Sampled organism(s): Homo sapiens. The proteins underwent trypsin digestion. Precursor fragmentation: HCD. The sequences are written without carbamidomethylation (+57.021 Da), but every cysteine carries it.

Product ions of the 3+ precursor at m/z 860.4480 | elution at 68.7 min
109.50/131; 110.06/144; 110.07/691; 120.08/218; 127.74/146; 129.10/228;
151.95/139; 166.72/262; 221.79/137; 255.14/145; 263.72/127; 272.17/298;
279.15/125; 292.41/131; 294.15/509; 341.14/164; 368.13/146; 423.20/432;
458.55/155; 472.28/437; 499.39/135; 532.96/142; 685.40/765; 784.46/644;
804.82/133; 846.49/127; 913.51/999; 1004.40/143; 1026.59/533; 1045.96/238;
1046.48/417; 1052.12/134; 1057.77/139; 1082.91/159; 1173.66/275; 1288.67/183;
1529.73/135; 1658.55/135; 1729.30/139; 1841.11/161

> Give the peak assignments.
110.07 imm H; 120.08 imm F; 129.10 a1+; 255.14 y2-NH3+; 272.17 y2+; 294.15 b2+; 341.14 int PEN; 423.20 b3+; 472.28 y4+; 685.40 y6+; 784.46 y7+; 913.51 y8+; 1026.59 y9+; 1173.66 y10+; 1288.67 y11+

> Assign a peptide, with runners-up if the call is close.
[+43.0058]-LHEWTKPENLDFIEVNVSLPR (0.99)

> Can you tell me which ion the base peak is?
m/z 913.51 is assigned as y8+, that is, the last 8 residues (EVNVSLPR), charge 1+.